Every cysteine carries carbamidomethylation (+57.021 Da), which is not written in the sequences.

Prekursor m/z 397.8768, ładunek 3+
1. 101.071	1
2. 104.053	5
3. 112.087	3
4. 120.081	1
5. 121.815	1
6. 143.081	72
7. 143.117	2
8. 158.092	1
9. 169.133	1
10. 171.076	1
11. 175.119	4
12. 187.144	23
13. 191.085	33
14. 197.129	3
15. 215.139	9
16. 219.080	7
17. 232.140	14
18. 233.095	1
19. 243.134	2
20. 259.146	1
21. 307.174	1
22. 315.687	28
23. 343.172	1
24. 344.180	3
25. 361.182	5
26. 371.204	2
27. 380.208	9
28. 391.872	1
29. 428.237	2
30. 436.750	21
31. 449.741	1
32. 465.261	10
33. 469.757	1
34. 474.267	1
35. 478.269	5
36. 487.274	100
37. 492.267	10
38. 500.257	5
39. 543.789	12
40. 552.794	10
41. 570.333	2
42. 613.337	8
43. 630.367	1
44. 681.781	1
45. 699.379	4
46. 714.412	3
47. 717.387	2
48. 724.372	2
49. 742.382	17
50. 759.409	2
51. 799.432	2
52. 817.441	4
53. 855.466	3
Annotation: y(1) = 175.119 | y(2) = 232.140 | y(3) = 361.182 | y(4)²⁺ = 259.146 | y(5) = 630.367 | y(5)²⁺ = 315.687 | y(6) = 759.409 | y(6)²⁺ = 380.208 | y(7)²⁺ = 436.750 | y(8)²⁺ = 487.274 | y(9)²⁺ = 552.794 | b(2) = 219.080 | y(1)-NH3 = 158.092 | y(3)-H2O = 343.172 | y(4)-NH3 = 500.257 | y(5)-NH3 = 613.337 | y(5)-NH3²⁺ = 307.174 | y(6)-NH3 = 742.382 | y(6)-H2O²⁺ = 371.204 | y(7)-NH3 = 855.466 | y(7)-NH3²⁺ = 428.237 | y(8)-H2O²⁺ = 478.269 | y(9)-H2O²⁺ = 543.789 | a(2) = 191.085 | precursor-H2O³⁺ = 391.872 | TL-CO internal = 187.144 | TL-H2O internal = 197.129 | TL internal = 215.139 | MT internal = 233.095 | LE internal = 243.134 | TLE internal = 344.180 | immonium M = 104.053 | immonium R-NH3 = 112.087
Assignment: SMTLEIREGR [0.99]
PTMs: none
Error: +0.7 ppm
Matched intensity: 73%
Backbone bonds with an ion: 9 of 9
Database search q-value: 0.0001
Measured neutral mass: 1190.609 Da
Order not fixed by the main ion series: none

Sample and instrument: Sample origin: Homo sapiens. Recorded for this sample: material: right atrium biopsy; clinical group: mitral valve regurgitation; fraction: 2. The proteins had been digested by trypsin. For these measurements the instrument was Q Exactive and fragmentation was done by HCD.